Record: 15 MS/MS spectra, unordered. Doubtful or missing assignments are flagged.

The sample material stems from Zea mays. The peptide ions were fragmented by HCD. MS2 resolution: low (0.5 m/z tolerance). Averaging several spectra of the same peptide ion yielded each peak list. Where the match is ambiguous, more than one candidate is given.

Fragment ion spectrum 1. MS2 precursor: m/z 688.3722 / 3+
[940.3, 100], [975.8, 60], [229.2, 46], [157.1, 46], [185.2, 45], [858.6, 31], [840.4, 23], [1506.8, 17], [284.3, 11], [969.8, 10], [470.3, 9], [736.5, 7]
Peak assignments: y7 = 858.6; y16++ = 940.3; y17++ +A = 975.8; b2 +LA = 185.2; b3 +V = 284.3; a2 = 157.1; y4-H2O or a5 = 470.3; y14++ or y7-H2O = 840.4
Leading candidate: LAVTLRGDESYEQLDILK - probable, 90%
Mods: none
Stretches of unproven order: T4-Y11, E12-K18

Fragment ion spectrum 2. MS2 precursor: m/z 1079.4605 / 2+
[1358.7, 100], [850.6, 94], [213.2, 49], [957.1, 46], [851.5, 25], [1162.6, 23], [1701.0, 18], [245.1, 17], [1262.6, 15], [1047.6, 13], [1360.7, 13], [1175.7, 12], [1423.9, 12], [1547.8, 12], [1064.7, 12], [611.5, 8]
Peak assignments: y11 = 1358.7; y14++ +PDE = 850.6
Leading candidate: M(ox)VPDPDEPSQTLYDTM(ox)MR - outside chance, 35%; else M(ox)VPDPDEPSQTLYDTMM(ox)R - outside chance, 25%
The fragments leave the site open.

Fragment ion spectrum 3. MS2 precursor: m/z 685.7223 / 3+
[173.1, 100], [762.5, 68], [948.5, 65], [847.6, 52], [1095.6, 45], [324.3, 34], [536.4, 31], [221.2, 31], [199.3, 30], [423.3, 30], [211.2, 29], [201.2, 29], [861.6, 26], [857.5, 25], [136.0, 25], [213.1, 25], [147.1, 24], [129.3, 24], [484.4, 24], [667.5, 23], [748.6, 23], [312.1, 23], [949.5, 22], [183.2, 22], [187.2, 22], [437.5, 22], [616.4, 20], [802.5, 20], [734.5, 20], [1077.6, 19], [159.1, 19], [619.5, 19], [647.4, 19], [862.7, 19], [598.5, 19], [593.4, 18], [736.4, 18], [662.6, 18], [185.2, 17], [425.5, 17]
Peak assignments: y1 +K = 147.1; y3++ +HI = 199.3; y4 +S = 484.4; y6 +YD = 762.5; y7 +V = 861.6; y8 +S = 948.5; y9 +F = 1095.6; b2 +LP = 211.2; b3 +L = 324.3; b4 +I = 437.5; b5 +V = 536.4; b7 +PD = 748.6; b8 +V = 847.6; b12++ = 647.4; y1-H2O = 129.3; y9-H2O = 1077.6; y15-H2O++ = 857.5; a2 = 183.2; immonium Y = 136.0; y7 13C = 862.7; y8 13C = 949.5
Leading candidate: LPLIVPDVIFSVYDSHIK - secure, 99%
Mods: none
Stretches of unproven order: L1-P2, P6-D7, Y13-D14, H16-I17

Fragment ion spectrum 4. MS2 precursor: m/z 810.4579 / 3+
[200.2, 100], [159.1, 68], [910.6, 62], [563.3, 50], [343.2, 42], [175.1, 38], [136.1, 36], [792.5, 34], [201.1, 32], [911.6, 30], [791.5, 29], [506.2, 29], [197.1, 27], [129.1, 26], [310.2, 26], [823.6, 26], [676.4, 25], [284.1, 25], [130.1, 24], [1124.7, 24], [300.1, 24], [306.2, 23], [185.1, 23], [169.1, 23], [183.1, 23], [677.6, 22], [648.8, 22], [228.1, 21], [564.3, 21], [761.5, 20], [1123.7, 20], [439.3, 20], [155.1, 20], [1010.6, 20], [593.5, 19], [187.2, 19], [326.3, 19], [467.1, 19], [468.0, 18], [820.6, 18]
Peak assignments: y1 +R = 175.1; y3 +PA = 343.2; y4 +Y = 506.2; y5 +G = 563.3; y6 +L = 676.4; y7 +F = 823.6; y8 +S = 910.6; y10 +N(deam)V = 1124.7; b8 = 820.6; a2 = 200.2; b2 or y2-H2O = 228.1; immonium Y = 136.1; immonium W = 159.1; y5 13C = 564.3; y8 13C = 911.6
Leading candidate: NIPVLLGLLSVWN(deam)VSFLGYPAR - probable, 85%
Mods: deamidation on N13
Species: Zea mays
Stretches of unproven order: N1-L8, L9-W12, N13-V14, P20-A21

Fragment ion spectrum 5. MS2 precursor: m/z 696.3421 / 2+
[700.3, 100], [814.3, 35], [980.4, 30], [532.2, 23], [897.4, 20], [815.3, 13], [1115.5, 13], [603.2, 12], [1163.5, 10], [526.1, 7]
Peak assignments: y6 = 532.2; y7 +A = 603.2; y8 +P = 700.3; y9 +N = 814.3; y9 13C = 815.3
Leading candidate: LVAM(ox)M(ox)NPAAGAASR - probable, 90%
Mods: oxidation on M4 and oxidation on M5
Stretches of unproven order: L1-M5, A9-R14

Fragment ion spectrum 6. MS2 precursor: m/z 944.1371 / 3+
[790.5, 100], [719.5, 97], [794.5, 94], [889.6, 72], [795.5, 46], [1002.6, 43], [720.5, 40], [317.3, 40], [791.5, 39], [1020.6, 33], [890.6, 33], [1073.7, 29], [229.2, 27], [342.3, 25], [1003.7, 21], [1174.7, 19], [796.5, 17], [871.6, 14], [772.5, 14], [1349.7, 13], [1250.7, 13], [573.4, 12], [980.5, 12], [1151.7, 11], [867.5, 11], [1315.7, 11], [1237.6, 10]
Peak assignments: y3 +GIK = 317.3; y7 = 719.5; y8 +A = 790.5; y9 +V = 889.6; y10 +L = 1002.6; y11 +A = 1073.7; y12 +T = 1174.7; b2 +LD = 229.2; b3 +L = 342.3; b11 = 1349.7; y8-H2O or b7-NH3 = 772.5; y17++ or y9-H2O = 871.6; y7 13C = 720.5; y8 13C = 791.5; y9 13C = 890.6; y10 13C = 1003.7
Leading candidate: LDLAQTM(ox)YHFISGYTALVAGTEDGIK - probable, 90%
Mods: oxidation on M7
Stretches of unproven order: L1-D2, A4-I11, S12-Y14, G20-D23, G24-K26

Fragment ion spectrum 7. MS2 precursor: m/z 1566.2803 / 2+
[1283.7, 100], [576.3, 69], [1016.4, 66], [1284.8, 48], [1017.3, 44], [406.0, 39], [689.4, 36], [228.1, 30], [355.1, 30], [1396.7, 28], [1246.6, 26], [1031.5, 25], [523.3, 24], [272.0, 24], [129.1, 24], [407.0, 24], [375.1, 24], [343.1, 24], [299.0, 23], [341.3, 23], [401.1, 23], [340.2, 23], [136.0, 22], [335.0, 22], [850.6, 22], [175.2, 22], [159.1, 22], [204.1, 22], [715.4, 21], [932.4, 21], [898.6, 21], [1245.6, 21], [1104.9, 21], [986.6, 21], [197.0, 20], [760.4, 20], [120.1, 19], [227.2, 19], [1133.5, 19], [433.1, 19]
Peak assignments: y1 +R = 175.2; y2 +C(cam) = 335.0; y3 +A = 406.0; y5 +GI = 576.3; y6 +I = 689.4; y7 +A = 760.4; y10 +AQG = 1016.4; y13 +PAV = 1283.7; y14 +L = 1396.7; b2 +LN = 228.1; b3 +M(ox) = 375.1; b9 = 932.4; b10 +V = 1031.5; y10 13C = 1017.3; y13 13C = 1284.8
Leading candidate: LNM(ox)AENATAVLSVEEM(ox)LPAVAQGAIGIAC(cam)R - probable, 90%
Mods: oxidation on M3, oxidation on M16 and carbamidomethylation on C29
Stretches of unproven order: L1-N2, A4-A9, L11-M16, P18-V20, A21-G23, G26-I27

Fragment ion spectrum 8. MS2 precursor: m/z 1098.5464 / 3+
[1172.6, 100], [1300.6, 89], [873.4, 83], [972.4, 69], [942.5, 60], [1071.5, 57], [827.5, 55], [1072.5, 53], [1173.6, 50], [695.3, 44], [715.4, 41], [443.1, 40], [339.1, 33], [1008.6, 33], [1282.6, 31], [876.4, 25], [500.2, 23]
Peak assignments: y7 = 827.5; y8 +D = 942.5; y9 +E = 1071.5; y10 +T = 1172.6; y11 +Q = 1300.6; b8 = 873.4; b9 +V = 972.4; b15++ = 876.4; y11-H2O = 1282.6; b4-H2O = 443.1; y10 13C = 1173.6
Leading candidate: PFSEALVEVLYNM(ox)NQEIQTEDIDLPLTR - probable, 90%
Mods: oxidation on M13
Species: Zea mays
Stretches of unproven order: P1-E8, L10-Q15, E16-I17, I22-R28

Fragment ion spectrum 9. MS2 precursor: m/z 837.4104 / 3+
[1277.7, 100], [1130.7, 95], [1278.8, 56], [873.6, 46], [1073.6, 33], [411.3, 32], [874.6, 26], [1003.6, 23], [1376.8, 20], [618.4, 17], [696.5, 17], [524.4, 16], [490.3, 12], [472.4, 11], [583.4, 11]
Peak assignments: y3 +HVR = 411.3; y4 +L = 524.4; y7 +YVS = 873.6; y9 +AE = 1073.6; y10 +G = 1130.7; y11 +F = 1277.7; y12 +V = 1376.8; b5 = 490.3; b6 +Q = 618.4; b5-H2O = 472.4; y7 13C = 874.6; y11 13C = 1278.8
Leading candidate: LM(ox)SAAQAAMDQVFGAEYVSLHVR - favoured, 75%; else LMSAAQAAM(ox)DQVFGAEYVSLHVR - outside chance, 15%
The fragments leave the site open.

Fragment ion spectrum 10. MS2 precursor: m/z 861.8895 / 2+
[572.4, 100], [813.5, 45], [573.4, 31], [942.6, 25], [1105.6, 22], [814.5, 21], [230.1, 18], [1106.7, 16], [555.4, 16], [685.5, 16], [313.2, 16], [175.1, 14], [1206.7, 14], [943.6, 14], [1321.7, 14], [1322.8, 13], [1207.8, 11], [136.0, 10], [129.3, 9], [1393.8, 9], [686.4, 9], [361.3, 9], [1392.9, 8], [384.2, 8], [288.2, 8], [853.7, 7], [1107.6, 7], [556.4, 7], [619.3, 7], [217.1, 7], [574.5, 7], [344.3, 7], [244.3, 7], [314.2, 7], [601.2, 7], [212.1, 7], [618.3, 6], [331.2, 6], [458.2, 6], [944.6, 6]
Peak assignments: y1 +R = 175.1; y2 +W = 361.3; y4 +PN = 572.4; y5 +I = 685.5; y7 +GA = 813.5; y8 +E = 942.6; y9 +Y = 1105.6; y10 +T = 1206.7; y11 +D = 1321.7; y12 +A = 1392.9; b2 +ND = 230.1; b3 +T = 331.2; b6 +ADT = 618.3; y2-NH3 = 344.3; y3-NH3 = 458.2; y4-NH3 = 555.4; b2-H2O = 212.1; b3-H2O = 313.2; b4-H2O = 384.2; b6-NH3 = 601.2; immonium Y = 136.0; y4-NH3 13C = 556.4; y4 13C = 573.4; y5 13C = 686.4; y7 13C = 814.5; y8 13C = 943.6; y9 13C = 1106.7; y10 13C = 1207.8; y11 13C = 1322.8; y12 13C = 1393.8
Leading candidate: NDTADTYEGAIPNWR - secure, 99%
Mods: none
Stretches of unproven order: N1-D2, G9-A10, P12-N13

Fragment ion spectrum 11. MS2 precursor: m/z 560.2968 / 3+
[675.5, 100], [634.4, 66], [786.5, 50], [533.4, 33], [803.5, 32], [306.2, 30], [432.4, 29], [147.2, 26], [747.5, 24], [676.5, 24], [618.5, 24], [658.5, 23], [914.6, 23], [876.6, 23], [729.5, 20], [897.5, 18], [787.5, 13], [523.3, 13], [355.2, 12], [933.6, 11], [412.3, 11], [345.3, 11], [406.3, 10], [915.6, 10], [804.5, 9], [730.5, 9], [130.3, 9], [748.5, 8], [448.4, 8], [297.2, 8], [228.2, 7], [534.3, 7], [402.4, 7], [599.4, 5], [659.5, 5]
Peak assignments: y1 +K = 147.2; y3 +VV = 345.3; y4 +S = 432.4; y6 +GE = 618.5; y7 +G = 675.5; y8 +Q = 803.5; y8++ = 402.4; y10++ +LE = 523.3; b3 +PAH = 306.2; b5 +VQ = 533.4; b6 +T = 634.4; b7 +L = 747.5; b8 +E = 876.6; y2-H2O = 228.2; y7-NH3 = 658.5; y8-NH3 = 786.5; y9-H2O = 914.6; b7-H2O = 729.5; b5 13C = 534.3; y7-NH3 13C = 659.5; y7 13C = 676.5; b7-H2O 13C = 730.5; b7 13C = 748.5; y8-NH3 13C = 787.5; y8 13C = 804.5; y9-H2O 13C = 915.6
Leading candidate: PAHVQTLEQGGESVVK - secure, 99%
Mods: none
Stretches of unproven order: P1-H3, V4-Q5, G11-E12

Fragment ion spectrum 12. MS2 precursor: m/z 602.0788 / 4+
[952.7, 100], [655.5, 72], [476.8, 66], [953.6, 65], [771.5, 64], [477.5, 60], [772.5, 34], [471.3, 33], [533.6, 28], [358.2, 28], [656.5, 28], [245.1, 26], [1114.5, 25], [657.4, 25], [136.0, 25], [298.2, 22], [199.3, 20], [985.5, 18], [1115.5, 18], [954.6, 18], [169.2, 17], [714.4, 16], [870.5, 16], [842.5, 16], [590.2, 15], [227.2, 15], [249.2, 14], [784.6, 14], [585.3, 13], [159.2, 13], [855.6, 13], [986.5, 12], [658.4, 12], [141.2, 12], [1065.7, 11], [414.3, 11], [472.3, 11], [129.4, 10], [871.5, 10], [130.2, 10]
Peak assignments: y6 = 655.5; y7 +E = 784.6; y8 +A = 855.6; y9 +P = 952.7; y9++ = 476.8; y10 +L = 1065.7; y10++ = 533.6; y11++ +L = 590.2; b4 = 414.3; b5 +G = 471.3; b7 +WG = 714.4; b8 +G = 771.5; b9 +V = 870.5; b10 +D = 985.5; b11 +E = 1114.5; a9 = 842.5; immonium W = 159.2; b5 13C = 472.3; y6 13C = 656.5; b8 13C = 772.5; b9 13C = 871.5; y9 13C = 953.6; b10 13C = 986.5; b11 13C = 1115.5
Leading candidate: RAGEGWGGVDEILLPAEPAALRK - secure, 99%
Mods: none
Stretches of unproven order: R1-E4, W6-G7, P18-K23

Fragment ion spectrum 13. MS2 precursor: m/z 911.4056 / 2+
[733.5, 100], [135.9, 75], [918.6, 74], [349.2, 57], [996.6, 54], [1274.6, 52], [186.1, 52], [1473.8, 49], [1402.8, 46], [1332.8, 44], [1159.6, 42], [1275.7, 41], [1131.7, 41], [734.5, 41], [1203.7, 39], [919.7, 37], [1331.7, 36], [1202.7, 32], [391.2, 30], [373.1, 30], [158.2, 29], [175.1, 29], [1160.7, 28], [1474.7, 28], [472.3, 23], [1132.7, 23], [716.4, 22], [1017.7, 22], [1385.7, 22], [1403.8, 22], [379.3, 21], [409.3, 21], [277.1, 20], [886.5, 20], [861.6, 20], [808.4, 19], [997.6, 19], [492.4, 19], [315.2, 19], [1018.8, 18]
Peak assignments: y1 +R = 175.1; y3 +FG = 379.3; y4 +I = 492.4; y7 +NSD = 808.4; y9 +ST = 996.6; y10 +Y = 1159.6; y11 +D = 1274.6; y12 +Q = 1402.8; y13 +A = 1473.8; b2 +NA = 186.1; b3 +Y = 349.2; y12-NH3 = 1385.7; a2 or y1-NH3 = 158.2; immonium Y = 135.9; y9 13C = 997.6; y10 13C = 1160.7; y11 13C = 1275.7; y12 13C = 1403.8; y13 13C = 1474.7
Leading candidate: NAYAQDYSTNSDIFGR - secure, 99%
Mods: none
Stretches of unproven order: N1-A2, S8-T9, N10-D12, F14-G15

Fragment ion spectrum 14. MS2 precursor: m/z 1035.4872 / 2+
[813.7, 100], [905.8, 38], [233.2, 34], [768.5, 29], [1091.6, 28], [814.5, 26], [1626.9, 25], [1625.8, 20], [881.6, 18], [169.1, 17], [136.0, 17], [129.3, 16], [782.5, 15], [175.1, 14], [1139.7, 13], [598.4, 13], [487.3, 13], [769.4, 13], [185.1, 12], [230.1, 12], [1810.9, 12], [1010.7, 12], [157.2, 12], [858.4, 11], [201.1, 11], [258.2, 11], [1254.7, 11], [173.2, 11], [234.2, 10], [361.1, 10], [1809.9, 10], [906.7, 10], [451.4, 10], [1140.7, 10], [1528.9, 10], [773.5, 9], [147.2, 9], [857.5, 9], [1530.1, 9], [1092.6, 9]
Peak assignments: y1 +R = 175.1; y3 +LY = 451.4; y4 +F = 598.4; y6 +GL = 768.5; y7 +I = 881.6; y8 +E = 1010.7; y9 +E = 1139.7; y10 +D = 1254.7; y13 +GGC(cam) = 1528.9; y14 +P = 1625.8; y14++ = 813.7; y16 +PS = 1809.9; y16++ = 905.8; y1-H2O = 157.2; a2 = 233.2; y6 13C = 769.4; y9 13C = 1140.7; y14 13C = 1626.9; y16 13C = 1810.9
Leading candidate: M(ox)LPSPGGC(cam)DEEIGLFLYR - secure, 99%
Mods: oxidation on M1 and carbamidomethylation on C8
Stretches of unproven order: M1-L2, P3-S4, G6-C8, G13-L14, L16-Y17

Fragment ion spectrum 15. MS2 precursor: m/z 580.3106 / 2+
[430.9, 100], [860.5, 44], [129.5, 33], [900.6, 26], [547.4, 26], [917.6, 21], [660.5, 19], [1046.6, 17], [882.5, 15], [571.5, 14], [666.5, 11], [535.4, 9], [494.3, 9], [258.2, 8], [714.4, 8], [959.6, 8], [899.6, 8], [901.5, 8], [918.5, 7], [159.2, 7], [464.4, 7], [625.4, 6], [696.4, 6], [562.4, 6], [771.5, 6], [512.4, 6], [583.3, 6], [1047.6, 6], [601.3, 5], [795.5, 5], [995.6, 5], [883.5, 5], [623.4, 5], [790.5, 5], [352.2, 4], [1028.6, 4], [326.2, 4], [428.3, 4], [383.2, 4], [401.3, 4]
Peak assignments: y5 = 535.4; y6 +M = 666.5; y8 +HG = 860.5; y8++ = 430.9; y9 +V = 959.6; y10 +S = 1046.6; b5 = 494.3; b6 +M = 625.4; b9 +TSS = 900.6; y10-H2O = 1028.6; b8-H2O = 795.5; b9-H2O = 882.5; b10-H2O = 995.6; precursor-H2O++ = 571.5; b9 13C = 901.5; y10 13C = 1047.6
Leading candidate: LSVHGMTSSLK - secure, 99%
Mods: none
Stretches of unproven order: H4-G5, T7-S9, L10-K11